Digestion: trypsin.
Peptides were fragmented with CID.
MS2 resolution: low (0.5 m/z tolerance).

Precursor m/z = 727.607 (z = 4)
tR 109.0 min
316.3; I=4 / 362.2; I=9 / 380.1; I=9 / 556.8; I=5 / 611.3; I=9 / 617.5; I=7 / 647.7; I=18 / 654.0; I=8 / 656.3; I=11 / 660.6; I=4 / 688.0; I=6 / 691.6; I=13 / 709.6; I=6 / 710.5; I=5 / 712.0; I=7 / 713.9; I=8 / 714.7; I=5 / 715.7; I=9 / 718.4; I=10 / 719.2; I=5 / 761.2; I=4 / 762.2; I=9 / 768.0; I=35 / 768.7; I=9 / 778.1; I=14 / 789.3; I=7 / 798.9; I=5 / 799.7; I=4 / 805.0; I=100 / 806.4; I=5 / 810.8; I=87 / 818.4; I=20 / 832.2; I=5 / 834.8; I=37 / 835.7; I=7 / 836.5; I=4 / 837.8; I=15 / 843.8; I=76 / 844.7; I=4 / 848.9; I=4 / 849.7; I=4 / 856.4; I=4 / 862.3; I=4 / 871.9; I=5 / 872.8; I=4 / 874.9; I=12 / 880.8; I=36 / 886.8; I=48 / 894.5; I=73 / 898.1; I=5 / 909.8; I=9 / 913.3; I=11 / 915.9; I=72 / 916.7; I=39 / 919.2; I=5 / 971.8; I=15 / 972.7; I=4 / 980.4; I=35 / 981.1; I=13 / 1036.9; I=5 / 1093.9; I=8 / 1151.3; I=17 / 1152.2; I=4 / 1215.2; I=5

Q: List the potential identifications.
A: YSEVQDNLQYLEDHVTVINDKQEK (99%)

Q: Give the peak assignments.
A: {"b3-18": 362.2, "b3": 380.1, "y15^3+": 611.3, "y17^3+": 691.6, "y19^3+": 768.0, "y13^2+": 778.1, "y20^3+": 810.8, "b7-18": 818.4, "y14^2+": 834.8, "y21^3+": 843.8, "y7-18": 856.4, "y22^3+": 886.8, "y15^2+": 915.9, "y16^2+": 980.4, "y18^2+": 1093.9, "y19^2+": 1151.3, "y20^2+": 1215.2}